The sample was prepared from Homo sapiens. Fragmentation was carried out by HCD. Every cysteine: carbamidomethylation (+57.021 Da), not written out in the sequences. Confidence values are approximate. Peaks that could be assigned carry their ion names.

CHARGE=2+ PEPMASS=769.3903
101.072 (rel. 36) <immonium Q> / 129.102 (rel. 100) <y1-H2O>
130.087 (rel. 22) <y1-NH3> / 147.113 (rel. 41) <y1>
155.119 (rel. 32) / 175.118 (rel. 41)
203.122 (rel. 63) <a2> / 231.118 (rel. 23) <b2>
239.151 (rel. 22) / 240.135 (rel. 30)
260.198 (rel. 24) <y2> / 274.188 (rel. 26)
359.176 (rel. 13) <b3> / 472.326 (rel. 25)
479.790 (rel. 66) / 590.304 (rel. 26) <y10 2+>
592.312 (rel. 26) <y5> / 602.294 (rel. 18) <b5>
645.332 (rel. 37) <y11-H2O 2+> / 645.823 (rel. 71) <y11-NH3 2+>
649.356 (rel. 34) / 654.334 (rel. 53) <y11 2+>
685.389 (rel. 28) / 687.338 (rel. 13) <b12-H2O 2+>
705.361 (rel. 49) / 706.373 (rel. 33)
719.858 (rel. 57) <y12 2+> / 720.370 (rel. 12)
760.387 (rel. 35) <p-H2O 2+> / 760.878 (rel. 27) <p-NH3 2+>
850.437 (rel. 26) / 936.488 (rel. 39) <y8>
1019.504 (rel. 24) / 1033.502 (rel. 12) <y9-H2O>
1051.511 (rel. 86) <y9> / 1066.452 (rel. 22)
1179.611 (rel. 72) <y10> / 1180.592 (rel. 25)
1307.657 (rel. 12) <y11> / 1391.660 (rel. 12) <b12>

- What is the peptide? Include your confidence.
  VMQKDSEKNMSIK
Confidence: 0.99

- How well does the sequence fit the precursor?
  Expected m/z 769.3893; deviation +1.3 ppm.